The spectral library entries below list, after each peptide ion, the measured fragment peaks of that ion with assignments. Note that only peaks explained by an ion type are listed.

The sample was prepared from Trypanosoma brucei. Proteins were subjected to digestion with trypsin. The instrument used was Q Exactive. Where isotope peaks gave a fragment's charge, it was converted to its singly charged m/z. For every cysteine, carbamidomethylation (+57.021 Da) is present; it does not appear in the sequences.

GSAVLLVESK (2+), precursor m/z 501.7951
<peaks>
117.07 [9] "a2+"
127.05 [6] "b2-H2O+"
129.10 [17] "y1-H2O+"
130.09 [8] "y1-NH3+"
143.12 [26] "internal-AV-CO"
145.06 [12] "b2+"
147.11 [14] "y1+"
171.11 [12] "internal-AV"
185.17 [17] "internal-VL-CO"
198.09 [76] "b3-H2O+"
199.18 [10] "internal-LL-CO"
201.12 [4] "internal-VE-CO"
213.16 [17] "internal-VL"
216.10 [32] "b3+"
216.13 [6] "y2-H2O+"
227.18 [18] "internal-LL"
229.12 [7] "internal-VE"
234.14 [44] "y2+"
284.20 [6] "internal-AVL"
287.17 [23] "a4+"
297.16 [5] "b4-H2O+"
315.17 [14] "b4+"
326.24 [13] "internal-VLL"
342.20 [11] "internal-LVE"
345.18 [28] "y3-H2O+"
363.19 [24] "y3+"
400.25 [5] "a5+"
410.24 [4] "b5-H2O+"
428.25 [4] "b5+"
455.29 [5] "internal-LLVE"
462.26 [38] "y4+"
575.34 [59] "y5+"
688.42 [100] "y6+"
787.49 [41] "y7+"
858.52 [13] "y8+"
</peaks>
How sure: 99%

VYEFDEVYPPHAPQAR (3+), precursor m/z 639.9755
<peaks>
102.06 [4] "imm. E"
110.07 [5] "imm. H"
120.08 [7] "imm. F"
136.08 [46] "imm. Y"
175.12 [5] "y1+"
235.14 [33] "a2+"
245.08 [8] "internal-DE"
245.13 [8] "b2-H2O+"
263.14 [14] "b2+"
293.11 [7] "internal-YE"
344.14 [6] "internal-DEV"
374.17 [9] "b3-H2O+"
471.27 [8] "y4+"
491.21 [3] "internal-FDEV"
542.31 [7] "y5+"
679.36 [7] "y6+"
776.42 [27] "y7+"
873.47 [100] "y8+"
1036.53 [22] "y9+"
1655.78 [3] "y14+"
</peaks>
How sure: 99%

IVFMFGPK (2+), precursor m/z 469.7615
<peaks>
104.05 [4] "imm. M"
120.08 [54] "imm. F"
129.10 [18] "y1-H2O+"
130.09 [5] "y1-NH3+"
147.11 [8] "y1+"
185.17 [68] "a2+"
213.16 [18] "b2+"
226.16 [6] "y2-H2O+"
244.17 [18] "y2+"
301.19 [35] "y3+"
448.26 [34] "y4+"
579.30 [15] "y5+"
726.36 [100] "y6+"
825.43 [34] "y7+"
</peaks>
How sure: 99%

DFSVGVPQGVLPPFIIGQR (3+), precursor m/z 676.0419
<peaks>
101.07 [1] "imm. Q"
120.08 [19] "imm. F"
175.12 [4] "y1+"
226.12 [10] "internal-PQ"
235.11 [12] "a2+"
263.10 [4] "b2+"
283.14 [9] "internal-PQG"
332.13 [8] "b3-H2O+"
350.13 [3] "b3+"
360.20 [2] "y3+"
382.21 [11] "internal-GVPQ"
473.28 [5] "y4+"
495.29 [4] "internal-PQGVL"
830.48 [10] "y7+"
927.54 [100] "y8+"
1040.62 [8] "y9+"
1196.70 [4] "y11+"
</peaks>
How sure: 99%

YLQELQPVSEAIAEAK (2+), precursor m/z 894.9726
<peaks>
101.07 [25] "imm. Q"
129.10 [2] "y1-H2O+"
136.08 [32] "imm. Y"
147.11 [4] "y1+"
218.15 [5] "y2+"
240.10 [2] "internal-QE-H2O"
242.15 [15] "internal-LQ"
249.16 [22] "a2+"
258.11 [18] "internal-QE"
277.15 [14] "b2+"
288.12 [2] "internal-SEA"
405.21 [11] "b3+"
418.23 [9] "y4+"
484.24 [4] "internal-PVSEA"
506.26 [2] "a4+"
531.31 [2] "y5+"
534.25 [12] "b4+"
602.35 [3] "y6+"
647.33 [6] "b5+"
731.38 [3] "y7+"
818.41 [13] "y8+"
1014.55 [100] "y10+"
1125.57 [18] "y11-NH3+"
1142.60 [12] "y11+"
1255.68 [5] "y12+"
1384.72 [2] "y13+"
</peaks>
How sure: 99%